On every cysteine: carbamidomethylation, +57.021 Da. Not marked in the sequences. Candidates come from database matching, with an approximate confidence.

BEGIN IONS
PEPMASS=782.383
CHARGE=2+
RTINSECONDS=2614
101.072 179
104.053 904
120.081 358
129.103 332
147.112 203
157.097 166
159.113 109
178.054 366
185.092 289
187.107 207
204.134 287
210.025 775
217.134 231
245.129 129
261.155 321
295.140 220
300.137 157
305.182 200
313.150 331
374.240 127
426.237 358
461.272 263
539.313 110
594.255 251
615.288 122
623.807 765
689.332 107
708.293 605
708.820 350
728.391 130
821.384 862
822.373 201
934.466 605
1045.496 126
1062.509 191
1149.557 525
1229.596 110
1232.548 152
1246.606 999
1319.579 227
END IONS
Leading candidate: VSMPSQIINCETGK (prob. 0.90)
Modified residues: only the fixed ones
Order taken from the database: V1-S2, S5-Q6, C10-E11
Peaks accounted for:
mz,ion
101.07,imm(Q)
104.05,imm(M)
129.10,y1-H2O
147.11,y1
157.10,int(PS-CO)
159.11,a2
185.09,int(PS)
187.11,b2
204.13,y2
295.14,int(PSQ-H2O)
300.14,b3-H2O
305.18,y3
313.15,int(PSQ)
426.24,int(PSQI)
594.26,y5
615.29,y11-NH3++
623.81,y11++
689.33,y12++
708.29,y6
821.38,y7
934.47,y8
1045.50,y9-NH3
1149.56,y10
1246.61,y11
Likely interfering peptide: FPSGPDDNCISIGGK [z=2] - b2 245.13, y3 261.16, y4 374.24, y5 461.27, y12 1232.55

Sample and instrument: Proteins were subjected to digestion with trypsin. Instrument and fragmentation method: Q Exactive, HCD.